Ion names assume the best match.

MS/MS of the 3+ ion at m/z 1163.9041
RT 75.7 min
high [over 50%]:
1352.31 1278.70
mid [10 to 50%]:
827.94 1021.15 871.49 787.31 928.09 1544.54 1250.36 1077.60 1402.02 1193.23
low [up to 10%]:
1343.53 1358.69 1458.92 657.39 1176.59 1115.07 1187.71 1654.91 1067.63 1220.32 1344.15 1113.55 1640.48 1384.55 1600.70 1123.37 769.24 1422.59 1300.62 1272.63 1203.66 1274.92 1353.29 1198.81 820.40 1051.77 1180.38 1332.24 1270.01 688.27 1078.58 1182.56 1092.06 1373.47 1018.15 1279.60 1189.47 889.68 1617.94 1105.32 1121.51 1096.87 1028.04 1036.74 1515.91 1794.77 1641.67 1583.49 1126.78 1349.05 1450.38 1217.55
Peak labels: y6+ at 657.39, y7+ at 820.40, y10+ at 1187.71, y11+ at 1300.62, y15+ at 1654.91, y15++ at 827.94, y16++ at 871.49, y17++ at 928.09, y19++ at 1021.15, y20++ at 1077.60, y22++ at 1193.23, y23++ at 1250.36, y24++ at 1278.70, y25++ at 1352.31, y26++ at 1402.02, y27++ at 1458.92, y28++ at 1515.91, y29++ at 1544.54, b6+ at 688.27, b7+ at 787.31, b11+ at 1176.59, y25-H2O++ or y25-NH3++ at 1343.53
Putative peptide: [+27.9949]-TC[+57.0215]IGNNVFGNAC[+57.0215]ISVLSPGTVITEHYGPTNIR, 80%; alternatively T[+27.9949]C[+57.0215]IGNNVFGNAC[+57.0215]ISVLSPGTVITEHYGPTNIR, 5%
Precursor neutral mass: 3488.690 Da

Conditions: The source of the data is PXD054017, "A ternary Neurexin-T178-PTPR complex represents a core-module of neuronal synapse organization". Species listed for the study: Mus musculus and Rattus norvegicus. Sample conditions: material: brain membrane fraction; treatment: affinity purification with anti-GBRG2; method: Orbitrap Elite, CID top10. The proteins were cleaved with trypsin. Low-resolution MS/MS; allow 0.5 m/z on fragment masses.